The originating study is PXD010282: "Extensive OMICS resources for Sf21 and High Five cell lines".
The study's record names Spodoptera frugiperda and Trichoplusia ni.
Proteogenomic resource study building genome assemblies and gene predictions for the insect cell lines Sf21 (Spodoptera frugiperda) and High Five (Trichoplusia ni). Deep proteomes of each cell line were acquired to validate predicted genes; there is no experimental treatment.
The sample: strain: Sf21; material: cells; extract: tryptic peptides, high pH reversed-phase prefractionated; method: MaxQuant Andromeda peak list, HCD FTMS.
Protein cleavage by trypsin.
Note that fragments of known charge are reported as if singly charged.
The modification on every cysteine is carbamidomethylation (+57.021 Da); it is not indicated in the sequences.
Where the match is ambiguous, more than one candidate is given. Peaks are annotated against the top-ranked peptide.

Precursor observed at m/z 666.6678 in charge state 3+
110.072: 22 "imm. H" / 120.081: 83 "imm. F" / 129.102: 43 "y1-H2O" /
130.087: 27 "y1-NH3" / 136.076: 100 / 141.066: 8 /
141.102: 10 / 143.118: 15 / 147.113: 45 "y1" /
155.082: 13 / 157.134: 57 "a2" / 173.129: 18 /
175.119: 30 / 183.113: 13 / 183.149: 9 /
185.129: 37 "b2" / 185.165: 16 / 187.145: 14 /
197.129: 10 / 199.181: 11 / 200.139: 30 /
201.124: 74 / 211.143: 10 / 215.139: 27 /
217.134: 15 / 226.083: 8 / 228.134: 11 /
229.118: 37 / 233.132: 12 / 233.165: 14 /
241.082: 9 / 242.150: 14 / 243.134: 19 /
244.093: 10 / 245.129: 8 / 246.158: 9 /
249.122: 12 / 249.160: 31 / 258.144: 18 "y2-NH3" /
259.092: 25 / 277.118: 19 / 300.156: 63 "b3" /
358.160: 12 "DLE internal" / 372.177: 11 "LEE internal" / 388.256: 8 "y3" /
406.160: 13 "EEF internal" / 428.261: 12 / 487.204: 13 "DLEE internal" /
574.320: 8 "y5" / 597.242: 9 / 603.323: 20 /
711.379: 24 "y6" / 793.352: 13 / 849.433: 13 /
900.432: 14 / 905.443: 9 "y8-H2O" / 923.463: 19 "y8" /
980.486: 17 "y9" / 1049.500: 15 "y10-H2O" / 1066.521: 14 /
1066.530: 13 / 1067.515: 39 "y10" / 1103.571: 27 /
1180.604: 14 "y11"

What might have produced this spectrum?
LADLEEFISGPN[Deamidated]HADIQK
Conf.: almost certain, 98%
Alternative assignments: nothing close

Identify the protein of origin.
Clathrin heavy chain (LOC118274453, A0A9R0EXF0, Spodoptera frugiperda), residues 1190 to 1207; it is shared, with other genes numbering 2.

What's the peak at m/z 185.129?
m/z 185.129 is labelled b2, which refers to the first 2 residues (LA), charge 1+.

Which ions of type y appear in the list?
y1, y3, y5, y6, y8, y9, y10 and y11.

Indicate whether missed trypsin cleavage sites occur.
No missed sites.